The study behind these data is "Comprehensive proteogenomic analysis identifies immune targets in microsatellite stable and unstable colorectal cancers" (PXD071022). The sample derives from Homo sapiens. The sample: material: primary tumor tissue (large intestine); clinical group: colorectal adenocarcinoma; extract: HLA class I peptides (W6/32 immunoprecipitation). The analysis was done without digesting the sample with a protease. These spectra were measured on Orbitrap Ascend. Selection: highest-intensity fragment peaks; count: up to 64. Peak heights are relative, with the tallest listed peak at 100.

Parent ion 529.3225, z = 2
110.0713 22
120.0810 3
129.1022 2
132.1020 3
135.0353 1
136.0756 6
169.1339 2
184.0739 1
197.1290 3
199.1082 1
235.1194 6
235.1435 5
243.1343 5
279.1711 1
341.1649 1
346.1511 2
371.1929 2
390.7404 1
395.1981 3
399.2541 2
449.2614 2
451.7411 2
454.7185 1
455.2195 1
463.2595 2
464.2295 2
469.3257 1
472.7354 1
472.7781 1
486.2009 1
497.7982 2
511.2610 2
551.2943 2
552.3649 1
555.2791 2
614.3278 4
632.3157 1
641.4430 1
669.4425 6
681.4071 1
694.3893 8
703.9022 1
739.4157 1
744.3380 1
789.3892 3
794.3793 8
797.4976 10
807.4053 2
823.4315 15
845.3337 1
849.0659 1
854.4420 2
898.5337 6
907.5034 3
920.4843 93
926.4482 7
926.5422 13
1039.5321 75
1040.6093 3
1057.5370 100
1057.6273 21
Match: KRAITVQEI
Assignment confidence: high, 90%
Modified residues: none | Molecular formula: C46H84N14O14 | Calculated mass: 1056.6291 Da | Explained intensity: 9% | Order not fixed by the main ion series: K1-I4, T5-V6
Fragment ions: y(1) 132.1020; y(2)-18 243.1343; y(3)-18 371.1929; b(7)-17^2 390.7404; b(7)^2 399.2541; b(4) 469.3257; b(5)-18 552.3649; a(6) 641.4430; b(6) 669.4425; b(7) 797.4976; b(8) 926.5422